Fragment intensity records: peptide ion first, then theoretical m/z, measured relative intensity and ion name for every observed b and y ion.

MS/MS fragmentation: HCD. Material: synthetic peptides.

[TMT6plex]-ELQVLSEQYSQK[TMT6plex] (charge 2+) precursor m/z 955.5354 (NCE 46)
- 359.213 = 1000 (b1)
- 376.276 = 190 (y1)
- 472.297 = 550 (b2)
- 504.334 = 70 (y2)
- 591.366 = 110 (y3)
- 600.355 = 850 (b3)
- 699.424 = 220 (b4)
- 754.430 = 50 (y4)
- 812.508 = 90 (b5)
- 899.540 = 40 (b6)
- 1028.583 = 20 (b7)

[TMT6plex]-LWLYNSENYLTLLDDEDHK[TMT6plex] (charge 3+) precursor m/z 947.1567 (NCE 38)
- 257.171 = 150 (y2^2)
- 314.684 = 40 (y3^2)
- 343.254 = 540 (b1)
- 376.276 = 770 (y1)
- 379.206 = 60 (y4^2)
- 436.719 = 50 (y5^2)
- 494.233 = 80 (y6^2)
- 513.335 = 1000 (y2)
- 529.334 = 470 (b2)
- 550.775 = 50 (y7^2)
- 607.317 = 80 (y8^2)
- 628.362 = 180 (y3)
- 642.418 = 900 (b3)
- 757.404 = 180 (y4)
- 805.481 = 560 (b4)
- 872.431 = 200 (y5)
- 919.524 = 400 (b5)
- 987.458 = 300 (y6)
- 1006.556 = 260 (b6)
- 1100.542 = 260 (y7)
- 1135.599 = 310 (b7)
- 1213.626 = 120 (y8)
- 1249.641 = 440 (b8)
- 1314.674 = 170 (y9)
- 1412.705 = 130 (b9)
- 1739.921 = 40 (b12)

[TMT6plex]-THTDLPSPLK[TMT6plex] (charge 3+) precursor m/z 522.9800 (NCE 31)
- 234.642 = 20 (b2^2)
- 285.166 = 40 (b3^2)
- 293.710 = 680 (y3^2)
- 331.218 = 10 (b1)
- 337.226 = 70 (y4^2)
- 342.679 = 1000 (b4^2)
- 376.276 = 270 (y1)
- 385.752 = 220 (y5^2)
- 399.221 = 420 (b5^2)
- 442.294 = 30 (y6^2)
- 447.748 = 180 (b6^2)
- 468.277 = 60 (b2)
- 489.360 = 160 (y2)
- 491.264 = 80 (b7^2)
- 569.324 = 20 (b3)
- 586.413 = 650 (y3)
- 673.445 = 220 (y4)
- 684.351 = 360 (b4)
- 770.497 = 250 (y5)
- 797.435 = 350 (b5)
- 883.581 = 10 (y6)
- 981.520 = 40 (b7)

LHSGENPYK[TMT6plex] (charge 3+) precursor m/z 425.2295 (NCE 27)
- 251.150 = 180 (b2)
- 318.700 = 600 (y3^2)
- 319.648 = 40 (b6^2)
- 338.182 = 40 (b3)
- 368.175 = 40 (b7^2)
- 376.276 = 1000 (y1)
- 395.204 = 20 (b4)
- 524.246 = 120 (b5)
- 539.339 = 510 (y2)
- 636.392 = 140 (y3)
- 638.289 = 550 (b6)
- 735.342 = 10 (b7)

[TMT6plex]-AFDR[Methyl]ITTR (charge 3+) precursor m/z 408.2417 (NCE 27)
- 175.119 = 230 (y1)
- 245.653 = 70 (y4^2)
- 276.167 = 50 (y2)
- 301.207 = 50 (b1)
- 330.711 = 1000 (y5^2)
- 367.213 = 230 (b4^2)
- 377.214 = 220 (y3)
- 388.225 = 30 (y6^2)
- 423.755 = 50 (b5^2)
- 448.276 = 60 (b2)
- 461.759 = 60 (y7^2)
- 474.279 = 120 (b6^2)
- 490.298 = 210 (y4)
- 524.803 = 230 (b7^2)
- 563.303 = 390 (b3)